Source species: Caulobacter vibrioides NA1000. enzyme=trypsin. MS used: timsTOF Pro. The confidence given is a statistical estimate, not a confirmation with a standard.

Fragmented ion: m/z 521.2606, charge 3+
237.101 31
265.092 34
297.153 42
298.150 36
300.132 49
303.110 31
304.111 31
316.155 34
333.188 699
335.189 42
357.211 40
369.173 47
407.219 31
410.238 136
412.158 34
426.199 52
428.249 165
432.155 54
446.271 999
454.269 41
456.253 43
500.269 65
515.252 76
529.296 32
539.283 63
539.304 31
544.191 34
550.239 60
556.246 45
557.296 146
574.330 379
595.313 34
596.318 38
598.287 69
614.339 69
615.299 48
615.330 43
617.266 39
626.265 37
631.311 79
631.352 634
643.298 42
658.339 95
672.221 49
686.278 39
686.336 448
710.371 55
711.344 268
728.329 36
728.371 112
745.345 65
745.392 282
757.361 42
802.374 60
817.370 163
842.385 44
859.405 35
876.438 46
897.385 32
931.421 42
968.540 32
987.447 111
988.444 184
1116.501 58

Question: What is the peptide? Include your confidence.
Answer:
  ADKLEEMNGQISAR, 0.99

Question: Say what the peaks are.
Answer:
y_3	333.188
y_4	446.271
y_5	574.330
y_6	631.352
y_7	745.392
y_8	876.438
b_4	428.249
b_5	557.296
b_6	686.336
b_7	817.370
b_8	931.421
b_9	988.444
b_10	1116.501
b_11^2	615.299
y_7-NH3	728.371
y_8-NH3	859.405
b_3-H2O	297.153
b_4-H2O	410.238
b_5-H2O	539.283
b_10-NH3^2	550.239
a_5	529.296
a_6	658.339
precursor-H2O^3	515.252
int NGQ	300.132
int MNG	303.110
int DKL	357.211
int EMNG	432.155
int KLEE	500.269